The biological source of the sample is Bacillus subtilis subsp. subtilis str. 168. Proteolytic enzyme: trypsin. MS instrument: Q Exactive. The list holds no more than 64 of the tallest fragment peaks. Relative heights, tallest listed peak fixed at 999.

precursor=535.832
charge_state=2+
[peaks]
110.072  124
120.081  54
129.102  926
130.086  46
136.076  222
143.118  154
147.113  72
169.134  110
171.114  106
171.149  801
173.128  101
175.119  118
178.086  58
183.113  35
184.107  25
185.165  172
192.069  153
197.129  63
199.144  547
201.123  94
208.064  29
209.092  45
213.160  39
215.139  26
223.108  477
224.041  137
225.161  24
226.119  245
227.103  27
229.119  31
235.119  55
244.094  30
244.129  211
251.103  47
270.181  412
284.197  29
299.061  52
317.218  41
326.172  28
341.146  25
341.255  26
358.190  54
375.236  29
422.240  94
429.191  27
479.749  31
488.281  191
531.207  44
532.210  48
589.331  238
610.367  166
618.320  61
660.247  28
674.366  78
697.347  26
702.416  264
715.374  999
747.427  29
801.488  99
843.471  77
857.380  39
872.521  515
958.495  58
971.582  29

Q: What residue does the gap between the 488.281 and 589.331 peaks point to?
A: They sit 101.050 apart, and that matches threonine (T) (residue mass 101.048).

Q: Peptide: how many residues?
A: It has 11 residues.

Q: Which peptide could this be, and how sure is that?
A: {"VVAVLTGNGLK": "99%"}

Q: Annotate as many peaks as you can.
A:
129.102	y1-H2O+
171.149	a2+
199.144	b2+
872.521	y9+
270.181	b3+
702.416	y7+
589.331	y6+
488.281	y5+
801.488	y8+
147.113	y1+
130.086	y1-NH3+
317.218	y3+
284.197	int. AVL
971.582	y10+

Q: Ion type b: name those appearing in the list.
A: b2 and b3.

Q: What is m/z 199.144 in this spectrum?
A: m/z 199.144 is identified as b2+, representing the first 2 residues (VV), charge 1+.

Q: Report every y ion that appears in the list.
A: y1, y3, y5, y6, y7, y8, y9 and y10.